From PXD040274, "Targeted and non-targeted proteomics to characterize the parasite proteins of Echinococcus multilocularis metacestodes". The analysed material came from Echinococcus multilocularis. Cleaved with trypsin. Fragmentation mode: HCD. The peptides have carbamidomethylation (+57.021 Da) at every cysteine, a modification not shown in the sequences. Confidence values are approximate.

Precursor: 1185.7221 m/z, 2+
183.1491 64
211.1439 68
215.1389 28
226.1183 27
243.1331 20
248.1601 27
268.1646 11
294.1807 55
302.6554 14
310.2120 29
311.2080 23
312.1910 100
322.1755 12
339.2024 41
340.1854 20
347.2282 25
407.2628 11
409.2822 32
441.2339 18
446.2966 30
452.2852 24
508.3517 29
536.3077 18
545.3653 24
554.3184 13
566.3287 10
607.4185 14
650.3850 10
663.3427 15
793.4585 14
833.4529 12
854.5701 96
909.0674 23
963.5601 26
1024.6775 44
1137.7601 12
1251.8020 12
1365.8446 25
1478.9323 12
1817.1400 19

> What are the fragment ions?
mz,ion
248.1601,y2
347.2282,y3
446.2966,y4
545.3653,y5
854.5701,y8
1024.6775,y10
1137.7601,y11
1251.8020,y12
1365.8446,y13
1478.9323,y14
909.0674,y18++
243.1331,b2
340.1854,b3
554.3184,b5
322.1755,b3-H2O
536.3077,b5-H2O
215.1389,a2
312.1910,a3
183.1491,internal-LP-CO
211.1439,internal-LP
226.1183,internal-PGA
268.1646,internal-GIP
310.2120,internal-PLV
339.2024,internal-PGAL
409.2822,internal-PLVV
452.2852,internal-PGALI
508.3517,internal-PLVVV
566.3287,internal-PGALIN
607.4185,internal-PLVVVV

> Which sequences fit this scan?
ELPITPGALINNLGIPLVVVVTK - 0.99

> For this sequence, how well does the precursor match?
The error is -0.1 ppm relative to the theoretical m/z of 1185.7222.

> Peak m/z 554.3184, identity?
The signal at m/z 554.3184 corresponds to b5, namely the first 5 residues (ELPIT), charge 1+.

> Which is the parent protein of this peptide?
Dynein light intermediate chain (EmuJ_000071800, A0A087VXH1), residues 278 to 300.

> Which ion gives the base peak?
That's a3 at m/z 312.1910, in other words the first 3 residues (ELP), charge 1+, minus CO.